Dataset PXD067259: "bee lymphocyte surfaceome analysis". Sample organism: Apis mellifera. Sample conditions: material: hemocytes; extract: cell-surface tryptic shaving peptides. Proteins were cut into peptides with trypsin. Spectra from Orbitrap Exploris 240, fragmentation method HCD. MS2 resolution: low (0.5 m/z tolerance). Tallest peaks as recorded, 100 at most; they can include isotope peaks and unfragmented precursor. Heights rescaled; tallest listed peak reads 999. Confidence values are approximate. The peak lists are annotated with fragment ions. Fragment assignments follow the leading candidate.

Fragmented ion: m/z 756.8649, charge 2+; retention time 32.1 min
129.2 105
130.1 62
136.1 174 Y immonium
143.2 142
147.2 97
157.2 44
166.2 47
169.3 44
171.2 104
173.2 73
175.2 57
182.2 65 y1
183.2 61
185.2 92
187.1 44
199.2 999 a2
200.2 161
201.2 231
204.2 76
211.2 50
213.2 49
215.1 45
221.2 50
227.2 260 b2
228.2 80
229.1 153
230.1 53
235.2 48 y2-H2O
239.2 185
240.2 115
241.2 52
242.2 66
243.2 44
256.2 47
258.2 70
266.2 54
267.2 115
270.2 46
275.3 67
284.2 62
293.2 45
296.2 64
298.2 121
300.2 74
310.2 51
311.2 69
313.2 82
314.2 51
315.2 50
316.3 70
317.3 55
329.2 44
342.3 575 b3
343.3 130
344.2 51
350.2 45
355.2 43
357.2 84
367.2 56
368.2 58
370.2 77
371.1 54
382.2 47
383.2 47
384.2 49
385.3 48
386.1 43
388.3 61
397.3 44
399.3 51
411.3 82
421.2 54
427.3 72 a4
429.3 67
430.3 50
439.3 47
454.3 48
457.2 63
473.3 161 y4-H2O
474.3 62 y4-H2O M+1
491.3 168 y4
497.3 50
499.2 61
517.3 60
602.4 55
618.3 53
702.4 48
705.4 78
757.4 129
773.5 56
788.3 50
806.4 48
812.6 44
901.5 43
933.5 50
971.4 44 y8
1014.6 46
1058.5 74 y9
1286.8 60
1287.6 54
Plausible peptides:
  LIDLSTSYEHTAY (0.99)
Mods: none; Formula: C68H101N15O24; Bond coverage: 6 of 12; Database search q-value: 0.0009; Protein match: Complement component 1 Q subcomponent-binding protein, mitochondrial (413762, A0A7M7R724); Location: 241-253; Species: Apis mellifera; Precursor neutral mass: 1511.715 Da